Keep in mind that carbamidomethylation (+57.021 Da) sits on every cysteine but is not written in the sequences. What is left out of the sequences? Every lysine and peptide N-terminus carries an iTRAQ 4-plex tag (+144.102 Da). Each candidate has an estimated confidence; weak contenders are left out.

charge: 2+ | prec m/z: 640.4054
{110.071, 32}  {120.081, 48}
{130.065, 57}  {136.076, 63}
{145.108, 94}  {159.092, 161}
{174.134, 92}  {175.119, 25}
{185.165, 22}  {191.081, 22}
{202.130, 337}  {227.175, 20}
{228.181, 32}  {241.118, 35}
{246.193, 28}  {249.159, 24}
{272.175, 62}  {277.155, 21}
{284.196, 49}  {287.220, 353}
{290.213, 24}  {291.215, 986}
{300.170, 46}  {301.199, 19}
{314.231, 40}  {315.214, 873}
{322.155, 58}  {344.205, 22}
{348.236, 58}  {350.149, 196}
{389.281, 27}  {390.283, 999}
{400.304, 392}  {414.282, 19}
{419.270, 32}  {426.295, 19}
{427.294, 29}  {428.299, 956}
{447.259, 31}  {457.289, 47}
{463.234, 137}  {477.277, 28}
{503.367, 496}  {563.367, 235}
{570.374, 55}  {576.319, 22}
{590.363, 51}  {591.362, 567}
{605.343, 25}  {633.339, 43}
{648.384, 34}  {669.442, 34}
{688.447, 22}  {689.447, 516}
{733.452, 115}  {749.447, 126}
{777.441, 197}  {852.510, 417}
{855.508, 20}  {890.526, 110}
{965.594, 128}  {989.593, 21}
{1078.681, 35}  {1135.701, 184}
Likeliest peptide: GLLYWIVK
P(correct): 99%
Could also be: -
Molecular formula: C59[13C]6H102N12[15N]2O12
Share of listed intensity explained: 87%
Cleavages seen: 7 of 7
From protein: Pro-cathepsin H (Ctsh, P49935)
Location: 291-298
Species: Mus musculus
Specificity: one end was not made by the enzyme
Stretches of unproven order: none
Interpreted peaks: 291.215 y1, 390.283 y2, 503.367 y3, 689.447 y4, 852.510 y5, 965.594 y6, 1078.681 y7, 202.130 b1, 315.214 b2, 428.299 b3, 591.362 b4, 777.441 b5, 890.526 b6, 989.593 b7, 174.134 a1, 287.220 a2, 400.304 a3, 563.367 a4, 749.447 a5, 227.175 internal LL, 249.159 internal LY-CO, 272.175 internal WI-CO, 277.155 internal LY, 300.170 internal WI, 322.155 internal YW-CO, 350.149 internal YW, 463.234 internal LYW, 576.319 internal LLYW, 136.076 Imm-Y, 159.092 Imm-W, 145.108 intact tag

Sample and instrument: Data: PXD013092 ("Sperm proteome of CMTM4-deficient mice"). Material from Mus musculus was analysed. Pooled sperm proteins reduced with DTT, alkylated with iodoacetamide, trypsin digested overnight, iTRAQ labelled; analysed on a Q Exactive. Sample details: material: sperm; itraq mix: Cmtm4 knockout and wild type. Digestion of the proteins employed trypsin. Run on Q Exactive.